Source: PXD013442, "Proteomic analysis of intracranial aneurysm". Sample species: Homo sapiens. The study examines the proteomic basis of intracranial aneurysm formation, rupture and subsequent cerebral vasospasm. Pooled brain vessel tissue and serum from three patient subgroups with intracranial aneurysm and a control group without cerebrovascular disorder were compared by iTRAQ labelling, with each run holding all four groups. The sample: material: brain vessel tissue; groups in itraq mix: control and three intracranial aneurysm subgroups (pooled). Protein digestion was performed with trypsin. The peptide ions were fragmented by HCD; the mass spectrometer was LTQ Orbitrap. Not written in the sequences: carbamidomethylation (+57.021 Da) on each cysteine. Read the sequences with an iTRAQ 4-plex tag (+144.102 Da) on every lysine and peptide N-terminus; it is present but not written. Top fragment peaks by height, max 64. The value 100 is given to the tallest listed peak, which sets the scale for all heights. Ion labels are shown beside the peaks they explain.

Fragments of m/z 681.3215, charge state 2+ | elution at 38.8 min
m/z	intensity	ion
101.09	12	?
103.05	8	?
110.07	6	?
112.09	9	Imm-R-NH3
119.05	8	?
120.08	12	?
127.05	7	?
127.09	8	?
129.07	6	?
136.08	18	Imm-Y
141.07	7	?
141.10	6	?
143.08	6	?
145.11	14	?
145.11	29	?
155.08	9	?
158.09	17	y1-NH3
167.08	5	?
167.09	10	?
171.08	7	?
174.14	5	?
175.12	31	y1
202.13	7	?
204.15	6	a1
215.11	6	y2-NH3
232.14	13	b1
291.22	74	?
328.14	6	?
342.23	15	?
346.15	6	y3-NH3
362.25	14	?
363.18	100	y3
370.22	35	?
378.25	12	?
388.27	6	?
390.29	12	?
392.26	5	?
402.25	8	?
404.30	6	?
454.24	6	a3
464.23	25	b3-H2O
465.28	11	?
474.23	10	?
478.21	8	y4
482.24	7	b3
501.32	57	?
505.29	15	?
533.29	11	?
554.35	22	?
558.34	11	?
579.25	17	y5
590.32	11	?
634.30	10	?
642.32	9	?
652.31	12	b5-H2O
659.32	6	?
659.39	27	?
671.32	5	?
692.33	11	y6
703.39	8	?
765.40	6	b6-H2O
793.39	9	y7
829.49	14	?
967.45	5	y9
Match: SYSSTLTDMGR
Estimated probability: 99%
Competing matches: none close
PTMs: only the fixed ones
Elemental formula: C53[13C]3H92N15[15N]O21S
Matched intensity: 34%
From protein: Sorbin and SH3 domain-containing protein 2 (SORBS2, O94875)
Precursor neutral mass: 1360.628 Da
Stretches of unproven order: M9-G10